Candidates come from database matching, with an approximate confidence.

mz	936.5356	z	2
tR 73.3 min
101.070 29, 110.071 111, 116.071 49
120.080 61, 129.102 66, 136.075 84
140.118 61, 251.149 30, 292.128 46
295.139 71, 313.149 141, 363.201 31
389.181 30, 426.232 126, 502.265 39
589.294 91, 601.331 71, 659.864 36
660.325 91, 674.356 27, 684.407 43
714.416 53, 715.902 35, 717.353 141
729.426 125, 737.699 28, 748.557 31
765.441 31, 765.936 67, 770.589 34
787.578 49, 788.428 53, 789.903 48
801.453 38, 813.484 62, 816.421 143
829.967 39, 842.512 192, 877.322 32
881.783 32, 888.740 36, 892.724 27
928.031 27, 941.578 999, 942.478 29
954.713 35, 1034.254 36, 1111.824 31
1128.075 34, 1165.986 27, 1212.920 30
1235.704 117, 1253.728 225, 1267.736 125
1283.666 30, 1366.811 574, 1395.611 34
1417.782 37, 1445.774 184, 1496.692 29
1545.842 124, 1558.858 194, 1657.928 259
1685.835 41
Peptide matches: {"KPQYLVLVPSQLYAGVP": 0.99}
Modifications: none
Molecular formula: C90H142N20O23
Monoisotopic mass: 1871.0557 Da
Share of listed intensity explained: 60%
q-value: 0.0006
Protein match: Pregnancy zone protein (LOC506828, F1MJK3)
Residues: 27-43
Precursor neutral mass: 1871.057 Da
Stretches of unproven order: K1-V6, P9-Q11, A14-G15
Ion assignments: y1 116.071 | b6 729.426 | b7 842.512 | b8 941.578 | b11 1253.728 | b12 1366.811 | b13^2 765.441 | b15 1657.928 | y8-H2O 816.421 | b11-H2O 1235.704 | prec-NH3^2 928.031 | internal QY 292.128 | internal PSQ-H2O 295.139 | internal PSQ 313.149 | internal PQY 389.181 | internal PSQL 426.232 | internal PQYL 502.265 | internal PSQLY 589.294 | internal PQYLV 601.331 | internal PQYLVL 714.416 | imm(Q) 101.070 | imm(Y) 136.075

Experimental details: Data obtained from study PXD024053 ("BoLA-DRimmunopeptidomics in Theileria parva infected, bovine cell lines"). Organism: Bos taurus. The peptides were measured without protease digestion.